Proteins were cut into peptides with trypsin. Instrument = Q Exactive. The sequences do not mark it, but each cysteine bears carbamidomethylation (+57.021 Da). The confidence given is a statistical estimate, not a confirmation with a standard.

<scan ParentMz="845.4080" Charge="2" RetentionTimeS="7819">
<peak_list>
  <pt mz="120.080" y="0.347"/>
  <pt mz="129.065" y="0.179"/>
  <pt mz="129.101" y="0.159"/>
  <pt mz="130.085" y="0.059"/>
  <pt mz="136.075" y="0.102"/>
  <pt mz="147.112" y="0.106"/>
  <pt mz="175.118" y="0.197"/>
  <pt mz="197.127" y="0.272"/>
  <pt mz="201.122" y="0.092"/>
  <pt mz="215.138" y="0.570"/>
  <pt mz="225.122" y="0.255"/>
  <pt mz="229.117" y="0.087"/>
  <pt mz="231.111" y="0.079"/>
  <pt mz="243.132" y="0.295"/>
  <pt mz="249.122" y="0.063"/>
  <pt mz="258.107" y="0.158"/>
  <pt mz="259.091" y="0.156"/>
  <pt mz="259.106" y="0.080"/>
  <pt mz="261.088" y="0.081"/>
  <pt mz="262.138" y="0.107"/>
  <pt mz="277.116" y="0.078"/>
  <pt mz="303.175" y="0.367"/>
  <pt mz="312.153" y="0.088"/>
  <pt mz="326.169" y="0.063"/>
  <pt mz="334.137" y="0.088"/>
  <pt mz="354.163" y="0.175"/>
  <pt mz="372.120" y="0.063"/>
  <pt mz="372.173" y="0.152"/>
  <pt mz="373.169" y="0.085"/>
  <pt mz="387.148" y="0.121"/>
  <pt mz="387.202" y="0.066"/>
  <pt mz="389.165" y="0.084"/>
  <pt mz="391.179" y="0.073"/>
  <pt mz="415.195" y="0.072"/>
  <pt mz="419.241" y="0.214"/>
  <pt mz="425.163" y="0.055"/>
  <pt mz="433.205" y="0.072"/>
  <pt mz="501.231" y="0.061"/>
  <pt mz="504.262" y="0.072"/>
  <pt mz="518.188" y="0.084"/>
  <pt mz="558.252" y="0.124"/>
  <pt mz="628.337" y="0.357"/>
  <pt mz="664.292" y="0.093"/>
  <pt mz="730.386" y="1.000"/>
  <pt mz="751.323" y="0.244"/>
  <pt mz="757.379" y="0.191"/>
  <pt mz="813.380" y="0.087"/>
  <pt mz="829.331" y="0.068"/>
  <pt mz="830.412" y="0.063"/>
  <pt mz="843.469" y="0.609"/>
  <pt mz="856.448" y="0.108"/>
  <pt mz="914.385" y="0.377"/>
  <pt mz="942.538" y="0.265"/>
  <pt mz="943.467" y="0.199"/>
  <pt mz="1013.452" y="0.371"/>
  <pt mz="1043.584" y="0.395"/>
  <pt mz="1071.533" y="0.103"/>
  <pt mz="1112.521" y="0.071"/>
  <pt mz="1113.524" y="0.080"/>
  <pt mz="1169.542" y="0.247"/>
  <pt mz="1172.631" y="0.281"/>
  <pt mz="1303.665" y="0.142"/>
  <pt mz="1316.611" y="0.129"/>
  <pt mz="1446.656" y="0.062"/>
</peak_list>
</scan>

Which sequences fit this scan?
#1 GAEEMETVIPVDIMR - 0.90

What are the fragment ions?
129.065,b2+
175.118,y1+
258.107,b3+
312.153,int(PVD)
387.148,b4+
419.241,y3+
518.188,b5+
730.386,y6+
829.331,b8-H2O+
843.469,y7+
942.538,y8+
1043.584,y9+
1172.631,y10+
1303.665,y11+

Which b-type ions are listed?
b2, b3, b4 and b5.

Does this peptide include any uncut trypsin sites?
There are none.

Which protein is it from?
protein deglycase (PARK7, A0A671VZE2), residues 13 to 27.

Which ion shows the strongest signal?
m/z 730.386 represents y6+, namely the last 6 residues (PVDIMR), charge 1+.